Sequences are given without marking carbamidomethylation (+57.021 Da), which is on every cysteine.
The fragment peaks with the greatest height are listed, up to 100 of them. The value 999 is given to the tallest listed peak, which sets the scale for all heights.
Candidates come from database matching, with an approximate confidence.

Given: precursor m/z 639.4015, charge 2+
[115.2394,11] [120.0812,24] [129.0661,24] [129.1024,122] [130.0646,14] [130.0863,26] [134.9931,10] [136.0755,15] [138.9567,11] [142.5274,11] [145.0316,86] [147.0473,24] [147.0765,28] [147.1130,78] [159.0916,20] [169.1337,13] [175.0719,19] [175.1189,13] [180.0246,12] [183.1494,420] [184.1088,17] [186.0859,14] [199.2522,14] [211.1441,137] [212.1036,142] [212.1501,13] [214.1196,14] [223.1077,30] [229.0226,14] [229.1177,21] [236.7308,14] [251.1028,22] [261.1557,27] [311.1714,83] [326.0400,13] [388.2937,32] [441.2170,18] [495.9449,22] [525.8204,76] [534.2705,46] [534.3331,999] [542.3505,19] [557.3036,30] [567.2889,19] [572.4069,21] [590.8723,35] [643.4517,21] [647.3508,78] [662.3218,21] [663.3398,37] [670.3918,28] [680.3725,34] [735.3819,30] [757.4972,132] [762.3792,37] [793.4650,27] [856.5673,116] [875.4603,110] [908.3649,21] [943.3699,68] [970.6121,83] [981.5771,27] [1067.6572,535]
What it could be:
#1 PLPNVNAAILKK - 99%
Modified residues: none
Chemical formula: C59H104N16O15
Precursor mass error: +1.4 ppm
Matched intensity: 73%
Backbone bonds with an ion: 9 of 11
Protein match: S-phase kinase-associated protein 1 (SKP1, P63208)
Protein positions: 46-57
Taxon: Homo sapiens
Identified fragments: 534.3331 y10++, 1067.6572 y10, 183.1494 a2, 212.1036 int(PN), 211.1441 b2, 757.4972 y7, 129.1024 y1-H2O, 856.5673 y8, 311.1714 int(PNV), 970.6121 y9, 147.1130 y1, 525.8204 y10-NH3++, 590.8723 y11++, 388.2937 y3, 130.0863 y1-NH3, 643.4517 y6, 572.4069 y5, 567.2889 int(PNVNAA), 184.1088 int(PN-CO), 214.1196 int(NV), 186.0859 int(NA), 212.1501 b2 iso1

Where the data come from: Sample: Homo sapiens. MS/MS fragmentation: HCD.